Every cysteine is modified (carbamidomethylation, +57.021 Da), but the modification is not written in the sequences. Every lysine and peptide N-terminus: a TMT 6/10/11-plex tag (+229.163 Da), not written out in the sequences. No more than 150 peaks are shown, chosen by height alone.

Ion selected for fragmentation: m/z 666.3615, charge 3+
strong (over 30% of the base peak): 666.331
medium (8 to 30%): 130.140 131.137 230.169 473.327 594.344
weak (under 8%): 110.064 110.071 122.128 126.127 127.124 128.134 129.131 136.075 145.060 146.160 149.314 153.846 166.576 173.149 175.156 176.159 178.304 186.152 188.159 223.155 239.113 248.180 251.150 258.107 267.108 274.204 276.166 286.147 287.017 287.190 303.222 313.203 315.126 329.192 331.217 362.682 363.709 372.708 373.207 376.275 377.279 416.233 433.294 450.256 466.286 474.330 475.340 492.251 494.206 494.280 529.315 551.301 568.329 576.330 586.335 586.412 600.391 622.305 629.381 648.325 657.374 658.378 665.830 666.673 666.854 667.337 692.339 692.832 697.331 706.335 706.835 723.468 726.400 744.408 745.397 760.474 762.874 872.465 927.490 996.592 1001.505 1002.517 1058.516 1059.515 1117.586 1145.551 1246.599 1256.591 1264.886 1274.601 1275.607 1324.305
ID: GELGASQEGSEHIPK
Conf.: almost certain, 99%
PTMs: only the fixed ones
Molecular formula: C80[13C]8H143N21[15N]2O29
Monoisotopic mass: 1996.0631 Da
Mass error: -0.2 ppm
Explained intensity: 42%
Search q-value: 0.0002
Source protein: Sorbin and SH3 domain-containing protein 1 (Sorbs1, Q62417)
Residues: 661-675
Taxon: Mus musculus
Order taken from the database: none
Peak annotations: imm(H) 110.07, reporter ion 126.13, reporter ion 127.12, reporter ion 128.13, reporter ion 129.13, reporter ion 130.14, reporter ion 131.14, int(GS) 145.06, int(HI-CO) 223.16, tag ion 230.17, int(EH-CO) 239.11, int(HI) 251.15, int(QE) 258.11, int(EH) 267.11, b1+ 287.19, int(QEG) 315.13, y1+ 376.28, y1+ 13C 377.28, b2+ 416.23, y2+ 473.33, y2+ 13C 474.33, b3+ 529.32, b4-H2O+ 568.33, b4+ 586.34, y3+ 586.41, a5+ 629.38, b5+ 657.37, b5+ 13C 658.38, b12-H2O++ 697.33, b12++ 706.34, b12++ 13C 706.84, y4+ 723.47, b6-H2O+ 726.40, b6+ 744.41, b13++ 762.87, b7+ 872.47, b8+ 1001.51, b8+ 13C 1002.52, b9+ 1058.52, b9+ 13C 1059.52, b10+ 1145.55, a11+ 1246.60, b11-H2O+ 1256.59, b11+ 1274.60, b11+ 13C 1275.61

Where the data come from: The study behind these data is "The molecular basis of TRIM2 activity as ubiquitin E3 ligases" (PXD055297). Species in the dataset: Homo sapiens and Mus musculus. Peptides were generated by digestion with trypsin. Acquired with HCD fragmentation.